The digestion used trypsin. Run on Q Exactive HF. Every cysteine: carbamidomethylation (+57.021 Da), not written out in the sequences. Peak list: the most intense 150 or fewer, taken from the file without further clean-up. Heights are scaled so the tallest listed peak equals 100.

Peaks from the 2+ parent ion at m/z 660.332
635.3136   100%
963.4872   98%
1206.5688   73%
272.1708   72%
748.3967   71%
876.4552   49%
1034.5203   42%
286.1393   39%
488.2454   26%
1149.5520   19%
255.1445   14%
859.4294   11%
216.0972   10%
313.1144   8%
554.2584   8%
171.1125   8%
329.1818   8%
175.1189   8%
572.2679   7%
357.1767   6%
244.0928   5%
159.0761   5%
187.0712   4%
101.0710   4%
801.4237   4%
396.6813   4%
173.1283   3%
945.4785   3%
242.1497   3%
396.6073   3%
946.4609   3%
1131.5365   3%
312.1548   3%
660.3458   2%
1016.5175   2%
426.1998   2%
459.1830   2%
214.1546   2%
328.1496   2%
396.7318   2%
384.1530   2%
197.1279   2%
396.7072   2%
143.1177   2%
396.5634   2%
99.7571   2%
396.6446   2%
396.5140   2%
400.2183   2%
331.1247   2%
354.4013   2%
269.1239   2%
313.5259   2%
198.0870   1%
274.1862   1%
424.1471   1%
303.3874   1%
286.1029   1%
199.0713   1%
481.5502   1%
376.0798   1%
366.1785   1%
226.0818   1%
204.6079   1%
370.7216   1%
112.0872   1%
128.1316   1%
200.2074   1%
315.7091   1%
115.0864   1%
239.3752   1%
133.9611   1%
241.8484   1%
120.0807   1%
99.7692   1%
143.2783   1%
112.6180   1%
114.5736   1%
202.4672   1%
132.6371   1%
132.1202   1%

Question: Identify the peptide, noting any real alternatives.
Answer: IGDASQIFSEPR 0.99

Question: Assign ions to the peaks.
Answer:
imm. Q	101.07
imm. R-NH3	112.09
imm. F	120.08
a2	143.12
internal-AS	159.08
b2	171.11
y1	175.12
internal-DA	187.07
internal-SQ-H2O	198.09
internal-QI-CO	214.15
internal-SQ	216.10
internal-QI	242.15
internal-GDA	244.09
y2-NH3	255.14
y2	272.17
b3	286.14
a4	329.18
internal-GDAS	331.12
b4	357.18
internal-ASQI	400.22
b5-H2O	426.20
y4	488.25
b6-H2O	554.26
b6	572.27
y5	635.31
y6	748.40
y7-NH3	859.43
y7	876.46
y8-H2O	945.48
y8-NH3	946.46
y8	963.49
y9-H2O	1016.52
y9	1034.52
y10-H2O	1131.54
y10	1149.55
y11	1206.57

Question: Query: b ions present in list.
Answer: b2, b3, b4 and b6.

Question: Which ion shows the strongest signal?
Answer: Peak m/z 635.3136 -> y5: the last 5 residues (FSEPR), charge 1+.

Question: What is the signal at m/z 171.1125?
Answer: It is b2 at m/z 171.1125: the first 2 residues (IG), charge 1+.

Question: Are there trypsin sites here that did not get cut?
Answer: The peptide contains none.